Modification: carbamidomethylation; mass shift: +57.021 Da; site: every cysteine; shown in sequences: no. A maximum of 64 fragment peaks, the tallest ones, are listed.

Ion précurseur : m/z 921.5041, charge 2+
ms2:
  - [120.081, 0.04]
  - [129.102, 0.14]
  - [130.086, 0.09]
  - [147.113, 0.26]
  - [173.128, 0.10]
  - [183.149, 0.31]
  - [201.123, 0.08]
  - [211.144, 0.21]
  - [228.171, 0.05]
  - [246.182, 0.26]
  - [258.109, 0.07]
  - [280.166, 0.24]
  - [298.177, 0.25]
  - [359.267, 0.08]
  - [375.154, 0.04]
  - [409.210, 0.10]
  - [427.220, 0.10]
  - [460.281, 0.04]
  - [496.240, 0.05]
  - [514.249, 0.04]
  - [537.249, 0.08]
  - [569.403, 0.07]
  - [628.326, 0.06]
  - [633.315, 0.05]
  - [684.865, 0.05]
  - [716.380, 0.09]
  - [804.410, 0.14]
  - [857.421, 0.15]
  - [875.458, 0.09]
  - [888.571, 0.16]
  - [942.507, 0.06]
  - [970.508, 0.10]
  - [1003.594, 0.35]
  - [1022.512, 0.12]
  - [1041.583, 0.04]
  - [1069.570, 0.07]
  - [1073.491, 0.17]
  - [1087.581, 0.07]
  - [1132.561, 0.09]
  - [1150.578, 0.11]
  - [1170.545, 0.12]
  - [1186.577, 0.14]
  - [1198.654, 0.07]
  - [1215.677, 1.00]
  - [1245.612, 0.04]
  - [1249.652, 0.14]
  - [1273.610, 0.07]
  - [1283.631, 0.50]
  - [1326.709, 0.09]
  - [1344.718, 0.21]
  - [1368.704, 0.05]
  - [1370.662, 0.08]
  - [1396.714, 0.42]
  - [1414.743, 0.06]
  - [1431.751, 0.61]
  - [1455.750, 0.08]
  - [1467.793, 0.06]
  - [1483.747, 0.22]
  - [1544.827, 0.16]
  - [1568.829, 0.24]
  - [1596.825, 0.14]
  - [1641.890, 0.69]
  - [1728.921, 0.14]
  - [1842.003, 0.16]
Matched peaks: 147.113 (y1 +K), 246.182 (y2 +V), 359.267 (y3 +I), 569.403 (y5 +PL), 888.571 (y7 +RY), 1003.594 (y8 +D), 1215.677 (y10 +PD), 1344.718 (y11 +E), 1431.751 (y12 +S), 716.380 (y12^2), 1544.827 (y13 +L), 1641.890 (y14 +P), 1728.921 (y15 +S), 201.123 (b2 +LS), 298.177 (b3 +P), 1273.610 (b11), 1370.662 (b12 +P), 1483.747 (b13 +L), 1596.825 (b14 +I), 129.102 (y1-H2O), 130.086 (y1-NH3), 228.171 (y2-H2O), 1198.654 (y10-NH3), 1326.709 (y11-H2O), 280.166 (b3-H2O), 173.128 (a2), 1245.612 (a11), 1455.750 (a13), 1568.829 (a14), 1842.003 (parent), 183.149 (internal-PL-CO), 211.144 (internal-PL), 427.220 (internal-PLSE)
Sequence: LSPLSEPDDRYPLIVK
Chance of being right: 99%
PTMs: none | Monoisotopic mass: 1840.9935 Da | Backbone bonds with an ion: 13 of 15 | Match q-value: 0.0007 | Taxon: Homo sapiens | Stretches of unproven order: P7-D8, R10-Y11

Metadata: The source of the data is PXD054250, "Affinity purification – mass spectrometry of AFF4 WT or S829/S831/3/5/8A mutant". Species sampled: Homo sapiens. Sample details: strain: HEK293T; material: cells; treatment: insulin; dose: 100 nM; time: 30 min; extract: anti-FLAG immunoprecipitation. The proteins underwent trypsin digestion. The instrument used was Orbitrap Fusion Lumos. The peak lists were processed by MaxQuant, which moves fragments of known charge to their 1+ m/z.